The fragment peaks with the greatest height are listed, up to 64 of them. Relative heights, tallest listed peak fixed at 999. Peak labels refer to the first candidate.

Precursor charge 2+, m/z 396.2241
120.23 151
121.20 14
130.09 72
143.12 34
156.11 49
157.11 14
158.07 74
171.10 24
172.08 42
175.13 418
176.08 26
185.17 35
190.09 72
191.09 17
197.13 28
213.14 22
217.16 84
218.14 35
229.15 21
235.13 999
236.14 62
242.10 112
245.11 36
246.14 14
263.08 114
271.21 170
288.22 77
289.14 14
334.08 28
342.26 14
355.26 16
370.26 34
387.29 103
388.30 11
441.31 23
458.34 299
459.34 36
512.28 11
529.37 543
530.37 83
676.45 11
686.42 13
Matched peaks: a2 at 235.13 | y5 at 529.37 | y1 at 175.13 | y2-NH3 at 271.21 | imm(F) at 120.23 | b2 at 263.08 | precursor-H2O++ at 387.29 | y5 13C at 530.37 | y2 at 288.22 | y1-NH3 at 158.07 | b2-H2O at 245.11 | a3 at 334.08
Proposed sequence: DFVAALR
Reliability: 0.65
Competing matches: DFAVALR 0.30
Two adjacent residues could be the other way round.

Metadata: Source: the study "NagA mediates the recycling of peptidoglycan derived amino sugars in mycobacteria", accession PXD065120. The sample was taken from Mycolicibacterium smegmatis. Sample conditions: material: whole cells; medium: Middlebrook 7H9; time: mid-exponential phase (OD600 0.8); genotype: nagA deletion mutant. Enzyme: trypsin. Analysis was carried out on Orbitrap Fusion. Fragment tolerance: 0.5 m/z.